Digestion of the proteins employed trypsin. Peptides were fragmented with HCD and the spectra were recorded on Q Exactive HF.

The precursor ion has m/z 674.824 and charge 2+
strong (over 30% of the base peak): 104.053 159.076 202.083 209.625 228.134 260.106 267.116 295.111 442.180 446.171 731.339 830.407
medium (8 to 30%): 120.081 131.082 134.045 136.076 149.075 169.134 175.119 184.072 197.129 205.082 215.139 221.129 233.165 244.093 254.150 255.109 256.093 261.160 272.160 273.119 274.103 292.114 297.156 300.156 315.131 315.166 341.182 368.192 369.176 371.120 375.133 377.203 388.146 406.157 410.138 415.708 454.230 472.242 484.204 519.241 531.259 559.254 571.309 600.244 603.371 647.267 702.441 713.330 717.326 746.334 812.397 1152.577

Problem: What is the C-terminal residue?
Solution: It is aspartate (D).

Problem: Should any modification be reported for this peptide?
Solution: No, nothing to report.

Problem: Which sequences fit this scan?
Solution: MQDAITAVINSAD
Probability: 0.99

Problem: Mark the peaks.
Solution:
104.05: imm(M)
134.05: y1
205.08: y2
254.15: int. TAV-H2O
255.11: int. NSA-H2O
260.11: b2
272.16: int. TAV
273.12: int. NSA
274.10: y3-H2O
292.11: y3
297.16: int. INS-H2O
300.16: int. DAI
315.13: int. QDA
315.17: int. INS
375.13: b3
388.15: y4-H2O
406.16: y4
446.17: b4
519.24: y5
531.26: a5
559.25: b5
713.33: b7-H2O
731.34: b7
812.40: b8-H2O
830.41: b8

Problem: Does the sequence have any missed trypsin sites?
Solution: There are none.

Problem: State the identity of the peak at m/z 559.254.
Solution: At m/z 559.254 the ion is b5, which denotes the first 5 residues (MQDAI), charge 1+.

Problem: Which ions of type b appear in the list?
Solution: b2, b3, b4, b5, b7 and b8.

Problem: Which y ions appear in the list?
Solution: y1, y2, y3, y4 and y5.